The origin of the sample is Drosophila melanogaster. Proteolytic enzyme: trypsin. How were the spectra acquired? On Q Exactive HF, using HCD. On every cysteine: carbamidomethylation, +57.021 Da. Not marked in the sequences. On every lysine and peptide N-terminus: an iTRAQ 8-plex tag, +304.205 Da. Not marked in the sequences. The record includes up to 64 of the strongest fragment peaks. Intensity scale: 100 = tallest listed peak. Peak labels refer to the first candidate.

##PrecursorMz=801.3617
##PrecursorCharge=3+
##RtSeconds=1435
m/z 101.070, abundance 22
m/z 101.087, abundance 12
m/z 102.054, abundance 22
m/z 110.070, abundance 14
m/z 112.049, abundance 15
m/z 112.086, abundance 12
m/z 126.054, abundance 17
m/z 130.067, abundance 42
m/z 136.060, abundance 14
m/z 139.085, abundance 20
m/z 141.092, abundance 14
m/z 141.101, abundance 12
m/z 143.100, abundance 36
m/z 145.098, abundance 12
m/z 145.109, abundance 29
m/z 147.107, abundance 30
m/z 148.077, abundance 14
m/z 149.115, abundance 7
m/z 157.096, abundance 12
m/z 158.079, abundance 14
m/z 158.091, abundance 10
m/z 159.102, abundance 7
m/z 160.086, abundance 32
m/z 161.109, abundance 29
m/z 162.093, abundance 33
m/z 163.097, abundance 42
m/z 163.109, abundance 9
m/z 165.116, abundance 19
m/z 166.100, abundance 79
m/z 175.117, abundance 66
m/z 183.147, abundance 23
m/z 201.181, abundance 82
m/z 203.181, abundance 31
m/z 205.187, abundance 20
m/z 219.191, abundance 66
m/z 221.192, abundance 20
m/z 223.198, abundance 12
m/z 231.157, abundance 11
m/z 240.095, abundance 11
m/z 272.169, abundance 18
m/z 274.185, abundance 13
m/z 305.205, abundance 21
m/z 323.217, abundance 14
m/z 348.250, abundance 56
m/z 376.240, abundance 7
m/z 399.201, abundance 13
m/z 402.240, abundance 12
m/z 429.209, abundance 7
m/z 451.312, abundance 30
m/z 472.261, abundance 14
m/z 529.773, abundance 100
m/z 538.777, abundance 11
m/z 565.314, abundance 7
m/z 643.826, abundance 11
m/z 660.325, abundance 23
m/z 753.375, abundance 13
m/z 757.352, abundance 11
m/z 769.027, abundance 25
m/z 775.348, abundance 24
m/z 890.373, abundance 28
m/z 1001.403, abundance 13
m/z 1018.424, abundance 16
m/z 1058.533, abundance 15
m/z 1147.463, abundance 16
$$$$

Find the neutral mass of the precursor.
2401.063 Da; that is (m/z − 1.00728) times 3.

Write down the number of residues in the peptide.
The peptide is 17 residues long.

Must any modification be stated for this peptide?
Yes, it carries phosphorylation on S6.

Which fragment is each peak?
- Imm-Q, 101.070
- Imm-E, 102.054
- Imm-R-NH3, 112.086
- y1-NH3, 158.091
- y1, 175.117
- b1^2, 231.157
- y2, 274.185
- y3, 402.240
- b6-H3PO4^2, 472.261
- b7-H3PO4^2, 529.773
- b9-H3PO4^2, 643.826
- y5, 660.325
- y6, 775.348
- y7, 890.373
- y8-NH3, 1001.403
- y8, 1018.424
- b7-H3PO4, 1058.533
- y9, 1147.463

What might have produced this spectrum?
RVANES[Phospho]DVEQDDEEQVR
Probability correct: 99%
Next best: none

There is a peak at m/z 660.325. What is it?
Peak m/z 660.325 -> y5: the last 5 residues (EEQVR), charge 1+.

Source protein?
Major facilitator superfamily transporter 16, isoform B (MFS16, Q8MLW5), residues 303 to 319.

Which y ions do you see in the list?
y1, y2, y3, y5, y6, y7, y8 and y9.

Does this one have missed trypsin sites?
1, located after R1.